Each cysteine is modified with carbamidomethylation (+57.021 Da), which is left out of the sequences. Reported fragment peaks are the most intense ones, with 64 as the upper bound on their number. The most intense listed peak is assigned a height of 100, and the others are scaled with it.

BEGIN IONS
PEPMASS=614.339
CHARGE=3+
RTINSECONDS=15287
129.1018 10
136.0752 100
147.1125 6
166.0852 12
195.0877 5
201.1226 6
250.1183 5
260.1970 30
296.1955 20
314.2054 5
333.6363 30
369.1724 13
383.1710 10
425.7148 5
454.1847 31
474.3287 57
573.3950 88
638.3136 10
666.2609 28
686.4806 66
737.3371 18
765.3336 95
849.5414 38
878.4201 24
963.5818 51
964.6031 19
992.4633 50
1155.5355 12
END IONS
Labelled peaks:
129.1018: y1-H2O
136.0752: immonium Y
147.1125: y1
195.0877: internal GH
201.1226: internal VT
260.1970: y2
296.1955: internal LVT-H2O
314.2054: internal LVT
333.6363: b6++
383.1710: b7++
454.1847: b4
474.3287: y4
573.3950: y5
666.2609: b6
686.4806: y6
737.3371: a7
765.3336: b7
849.5414: y7
878.4201: b8
963.5818: y8
992.4633: b9
1155.5355: b10
Matches:
1. MQGHPDVINYLVTLLK: secure, 99%
PTMs: none
Elemental formula: C84H137N21O23S
Theoretical neutral mass: 1839.9917 Da
Matched intensity: 92%
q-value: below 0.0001
Measured neutral mass: 1839.995 Da
Residues whose order the peaks leave open: M1-H4, P5-D6, T13-L14

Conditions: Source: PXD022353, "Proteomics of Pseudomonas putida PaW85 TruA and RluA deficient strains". Taxonomy: Pseudomonas putida KT2440. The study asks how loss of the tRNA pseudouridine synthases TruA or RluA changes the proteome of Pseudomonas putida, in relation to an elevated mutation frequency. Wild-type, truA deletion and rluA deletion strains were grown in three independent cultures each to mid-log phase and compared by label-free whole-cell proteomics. Cleavage enzyme: trypsin. The mass spectrometer was LTQ Orbitrap XL.